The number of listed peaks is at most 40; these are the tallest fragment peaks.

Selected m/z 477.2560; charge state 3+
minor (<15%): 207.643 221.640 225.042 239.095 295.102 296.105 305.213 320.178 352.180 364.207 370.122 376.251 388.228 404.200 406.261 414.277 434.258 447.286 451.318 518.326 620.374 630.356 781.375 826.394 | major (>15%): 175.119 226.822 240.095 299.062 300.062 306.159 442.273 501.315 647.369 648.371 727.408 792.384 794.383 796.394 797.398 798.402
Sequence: [+304.2071]-HM[+15.9949]NPELVNR 0.99
Calculated monoisotopic mass: 1428.7468 Da
Explained intensity: 22%
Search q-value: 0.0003
Observed mass: 1428.746 Da
Fragment matches:
727.408  y6
175.119  y1
442.273  b1
501.315  y4
352.180  b3++
305.213  cleaved tag
630.356  y5
221.640  b1++
414.277  a1
364.207  y6++
388.228  y3

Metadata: Enzyme: trypsin. The mass spectrometer was Orbitrap Fusion Lumos.